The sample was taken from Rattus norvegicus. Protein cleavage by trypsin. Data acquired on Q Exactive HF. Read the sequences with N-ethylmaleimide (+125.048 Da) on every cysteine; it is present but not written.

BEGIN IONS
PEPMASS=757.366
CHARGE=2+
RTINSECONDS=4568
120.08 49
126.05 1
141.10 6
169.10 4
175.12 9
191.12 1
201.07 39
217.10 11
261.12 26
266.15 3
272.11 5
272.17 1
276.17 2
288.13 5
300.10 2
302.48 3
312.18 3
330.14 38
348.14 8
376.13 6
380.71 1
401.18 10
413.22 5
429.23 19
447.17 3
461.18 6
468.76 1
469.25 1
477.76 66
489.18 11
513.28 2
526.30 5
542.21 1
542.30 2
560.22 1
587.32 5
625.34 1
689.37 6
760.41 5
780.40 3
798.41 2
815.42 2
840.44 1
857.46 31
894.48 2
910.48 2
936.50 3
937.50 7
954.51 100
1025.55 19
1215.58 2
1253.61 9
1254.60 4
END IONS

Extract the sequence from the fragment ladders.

The precursor ion at m/z 757.366 carries charge 2+, so its neutral mass is 1512.717 Da.

Series: y; read from: C-terminus; start: water plus a proton (19.018):
y1 175.12: +156.10 = R
y2 312.18: +137.06 = H
y3 413.22: +101.04 = T
y4 526.30: +113.08 = L/I
y5 689.37: +163.07 = Y
y6 760.41: +71.04 = A
y7 857.46: +97.05 = P
y8 954.51: +97.05 = P
y9 1025.55: +71.04 = A
y10 1253.61: +228.06 = C(+125.05)
Gap from the last y ion to MH+: 260.11 = possibly L/I + M(+15.99), or P + Y

Start at 1.007 (a proton) and follow the b series from the N-terminus:
b2 261.12: +260.11 = possibly L/I + M(+15.99), or P + Y
b3 489.18: +228.06 = C(+125.05)
b4 560.22: +71.04 = A

Sequence with mass gaps: <gap 260.11>CAPPAYLTHR. Read L as L or I.

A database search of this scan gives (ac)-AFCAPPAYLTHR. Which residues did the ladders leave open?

260.11 = (ac)-AF (calculated 260.116)
Total: 1512.718 Da calculated, 1512.717 Da from the precursor.

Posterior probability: 99%
Marked peaks: 175.12 y1, 312.18 y2, 413.22 y3, 526.30 y4, 689.37 y5, 760.41 y6, 380.71 y6^2, 857.46 y7, 429.23 y7^2, 954.51 y8, 477.76 y8^2, 1025.55 y9, 513.28 y9^2, 1253.61 y10, 261.12 b2, 489.18 b3, 560.22 b4, 840.44 y7-NH3, 936.50 y8-H2O, 468.76 y8-H2O^2, 469.25 y8-NH3^2, 542.21 b4-H2O, 461.18 a3, 141.10 internal AP-CO, 169.10 internal AP, 266.15 internal APP, 272.11 internal CA-CO, 300.10 internal CA, 348.14 internal FC-CO, 376.13 internal FC, 447.17 internal FCA, 542.30 internal PPAYL, 120.08 Imm-F